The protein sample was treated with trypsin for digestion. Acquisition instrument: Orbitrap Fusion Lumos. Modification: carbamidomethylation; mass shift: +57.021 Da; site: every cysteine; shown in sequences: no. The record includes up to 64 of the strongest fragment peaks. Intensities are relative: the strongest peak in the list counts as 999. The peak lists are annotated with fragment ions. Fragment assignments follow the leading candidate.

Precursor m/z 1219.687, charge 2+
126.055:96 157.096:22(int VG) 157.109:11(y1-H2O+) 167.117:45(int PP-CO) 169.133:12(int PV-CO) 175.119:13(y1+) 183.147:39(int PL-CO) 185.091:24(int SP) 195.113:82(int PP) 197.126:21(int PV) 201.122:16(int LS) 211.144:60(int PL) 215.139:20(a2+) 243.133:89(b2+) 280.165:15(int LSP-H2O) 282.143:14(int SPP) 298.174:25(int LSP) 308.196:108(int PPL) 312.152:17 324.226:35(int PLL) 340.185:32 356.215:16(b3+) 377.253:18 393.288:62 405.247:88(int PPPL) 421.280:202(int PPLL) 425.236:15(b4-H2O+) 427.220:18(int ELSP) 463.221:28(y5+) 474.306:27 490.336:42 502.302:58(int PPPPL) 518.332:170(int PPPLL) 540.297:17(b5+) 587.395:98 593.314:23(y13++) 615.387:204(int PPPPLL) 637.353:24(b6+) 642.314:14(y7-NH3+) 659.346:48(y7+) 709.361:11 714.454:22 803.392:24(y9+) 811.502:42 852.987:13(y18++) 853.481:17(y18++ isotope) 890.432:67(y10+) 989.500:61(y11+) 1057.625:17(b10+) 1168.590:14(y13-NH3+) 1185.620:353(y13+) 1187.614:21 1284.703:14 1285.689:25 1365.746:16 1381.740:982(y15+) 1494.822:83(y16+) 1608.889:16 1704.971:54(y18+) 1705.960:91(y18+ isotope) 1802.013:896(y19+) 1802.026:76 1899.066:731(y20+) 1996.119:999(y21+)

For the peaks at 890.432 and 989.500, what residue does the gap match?
The gap amounts to 99.068; the matching residue is valine (V) at residue mass 99.068.

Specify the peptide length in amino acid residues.
It has 25 residues.

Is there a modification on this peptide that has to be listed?
No modification to report.

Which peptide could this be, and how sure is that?
LELSPPPPLLPVPVVSGSPVGSSGR (0.99)

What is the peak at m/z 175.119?
Peak at m/z 175.119, assigned y1+: the last residue (R), charge 1+.

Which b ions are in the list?
b2, b3, b5, b6 and b10.

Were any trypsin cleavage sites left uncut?
None were missed.